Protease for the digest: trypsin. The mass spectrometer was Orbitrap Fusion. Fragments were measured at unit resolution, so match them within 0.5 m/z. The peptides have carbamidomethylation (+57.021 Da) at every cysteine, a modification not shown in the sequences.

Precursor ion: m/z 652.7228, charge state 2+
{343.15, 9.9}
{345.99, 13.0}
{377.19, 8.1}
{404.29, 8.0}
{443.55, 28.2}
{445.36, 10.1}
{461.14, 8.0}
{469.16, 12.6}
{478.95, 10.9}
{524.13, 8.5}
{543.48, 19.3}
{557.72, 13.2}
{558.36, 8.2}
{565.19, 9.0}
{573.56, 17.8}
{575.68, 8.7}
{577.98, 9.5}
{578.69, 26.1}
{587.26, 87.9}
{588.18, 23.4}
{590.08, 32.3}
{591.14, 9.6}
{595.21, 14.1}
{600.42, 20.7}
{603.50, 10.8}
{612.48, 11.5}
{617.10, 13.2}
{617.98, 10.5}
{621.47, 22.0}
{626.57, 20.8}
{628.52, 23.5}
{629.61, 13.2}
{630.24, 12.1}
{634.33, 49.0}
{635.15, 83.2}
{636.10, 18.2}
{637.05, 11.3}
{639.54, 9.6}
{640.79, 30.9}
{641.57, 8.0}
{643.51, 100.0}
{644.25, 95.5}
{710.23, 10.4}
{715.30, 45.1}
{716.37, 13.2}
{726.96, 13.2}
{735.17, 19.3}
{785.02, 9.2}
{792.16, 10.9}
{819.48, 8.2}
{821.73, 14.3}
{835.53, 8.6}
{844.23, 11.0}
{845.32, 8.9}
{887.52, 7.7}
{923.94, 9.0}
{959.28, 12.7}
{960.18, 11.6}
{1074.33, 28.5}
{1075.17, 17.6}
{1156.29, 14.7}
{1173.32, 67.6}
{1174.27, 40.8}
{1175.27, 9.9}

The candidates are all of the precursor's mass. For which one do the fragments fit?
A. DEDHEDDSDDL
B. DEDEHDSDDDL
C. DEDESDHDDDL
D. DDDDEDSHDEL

D = DDDDEDSHDEL. The number of matched b and y ions is 4 for A, 4 for B, 3 for C and 12 for D.

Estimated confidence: very high, 99%
Labelled peaks:
y6: 715.30
y7 +E: 844.23
y8 +D: 959.28
y9 +D: 1074.33
y10²⁺ +D: 595.21
b3 +DDD: 345.99
b4 +D: 461.14
b5 +E: 590.08
b7 +DS: 792.16
b10 +HDE: 1173.32
b10²⁺: 587.26
precursor-H2O²⁺: 643.51
b5 isotope: 591.14
y6 isotope: 716.37
y9 isotope: 1075.17
b10 isotope: 1174.27